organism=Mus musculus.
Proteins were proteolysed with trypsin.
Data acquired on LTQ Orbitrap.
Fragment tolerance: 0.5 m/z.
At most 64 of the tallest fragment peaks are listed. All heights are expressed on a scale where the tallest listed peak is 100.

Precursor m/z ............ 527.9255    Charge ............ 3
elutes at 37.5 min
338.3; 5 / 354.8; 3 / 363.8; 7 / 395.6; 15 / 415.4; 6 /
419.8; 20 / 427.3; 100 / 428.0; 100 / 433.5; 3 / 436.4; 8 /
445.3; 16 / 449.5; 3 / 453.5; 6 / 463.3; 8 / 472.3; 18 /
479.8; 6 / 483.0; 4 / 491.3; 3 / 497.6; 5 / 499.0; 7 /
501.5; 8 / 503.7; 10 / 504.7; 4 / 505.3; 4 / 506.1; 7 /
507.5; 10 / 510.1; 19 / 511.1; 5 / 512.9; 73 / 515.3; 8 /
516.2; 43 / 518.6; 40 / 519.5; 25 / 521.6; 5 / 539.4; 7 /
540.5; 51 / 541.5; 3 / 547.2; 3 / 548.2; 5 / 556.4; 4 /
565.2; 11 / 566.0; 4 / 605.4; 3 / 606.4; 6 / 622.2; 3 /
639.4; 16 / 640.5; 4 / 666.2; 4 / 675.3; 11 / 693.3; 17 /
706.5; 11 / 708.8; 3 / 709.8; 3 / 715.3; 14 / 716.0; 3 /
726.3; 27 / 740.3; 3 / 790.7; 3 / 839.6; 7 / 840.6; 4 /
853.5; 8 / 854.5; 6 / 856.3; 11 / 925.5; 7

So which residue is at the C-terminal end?
K (lysine).

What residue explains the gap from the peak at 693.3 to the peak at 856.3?
They sit 163.0 apart, and that matches tyrosine (Y) (residue mass 163.1).

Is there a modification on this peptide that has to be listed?
Yes, it bears a heavy SILAC label on K14.

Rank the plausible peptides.
HFGYTSYSVSNSVK(+6)
P(correct): 0.99

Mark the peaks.
540.5 = y5; 639.4 = y6; 726.3 = y7; 363.8 = y7^2; 445.3 = y8^2; 539.4 = y10^2; 505.3 = b4; 606.4 = b5; 693.3 = b6; 856.3 = b7; 472.3 = b8^2; 565.2 = b10^2; 715.3 = b13^2; 675.3 = b6-H2O; 419.8 = b7-H2O^2; 463.3 = b8-H2O^2; 512.9 = b9-H2O^2; 706.5 = b13-H2O^2; 541.5 = y5+i; 640.5 = y6+i